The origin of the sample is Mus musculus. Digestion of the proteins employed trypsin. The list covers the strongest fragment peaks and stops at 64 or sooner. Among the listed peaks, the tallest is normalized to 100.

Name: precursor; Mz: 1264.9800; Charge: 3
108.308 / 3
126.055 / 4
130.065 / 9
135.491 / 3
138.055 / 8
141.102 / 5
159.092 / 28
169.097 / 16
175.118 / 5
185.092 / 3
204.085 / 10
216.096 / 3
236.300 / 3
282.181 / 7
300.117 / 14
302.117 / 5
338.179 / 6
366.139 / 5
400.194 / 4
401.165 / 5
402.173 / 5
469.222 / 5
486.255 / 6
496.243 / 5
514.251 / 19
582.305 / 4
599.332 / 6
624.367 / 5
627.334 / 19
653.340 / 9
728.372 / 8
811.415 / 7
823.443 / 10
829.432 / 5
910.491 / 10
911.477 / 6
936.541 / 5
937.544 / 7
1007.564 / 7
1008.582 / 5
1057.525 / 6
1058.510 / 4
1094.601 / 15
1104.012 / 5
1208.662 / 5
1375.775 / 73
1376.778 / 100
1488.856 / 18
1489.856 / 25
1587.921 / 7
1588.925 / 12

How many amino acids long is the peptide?
It contains 34 residues.

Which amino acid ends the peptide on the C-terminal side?
Arginine, R.

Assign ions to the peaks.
[(175.118, "y(1)"), (338.179, "y(2)"), (469.222, "y(3)"), (582.305, "y(4)"), (653.340, "y(5)"), (823.443, "y(7)"), (936.541, "y(8)"), (1007.564, "y(9)"), (1094.601, "y(10)"), (1375.775, "y(13)"), (1488.856, "y(14)"), (1587.921, "y(15)"), (185.092, "b(2)"), (300.117, "b(3)"), (401.165, "b(4)"), (514.251, "b(5)"), (627.334, "b(6)"), (728.372, "b(7)"), (829.432, "b(8)"), (1057.525, "b(10)"), (496.243, "b(5)-H2O"), (811.415, "b(8)-H2O"), (910.491, "b(9)-H2O"), (486.255, "a(5)"), (141.102, "PA-CO internal"), (169.097, "PA internal"), (216.096, "TN internal"), (282.181, "IPA internal"), (400.194, "NWV internal"), (402.173, "WTN internal"), (159.092, "imm(W)"), (1376.778, "y(13) isotope"), (1489.856, "y(14) isotope"), (1588.925, "y(15) isotope")]

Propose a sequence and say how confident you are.
PSDTLITTVESNSSWWTNWVIPAISALAVALMYR
Probability: 99%
Also possible: none found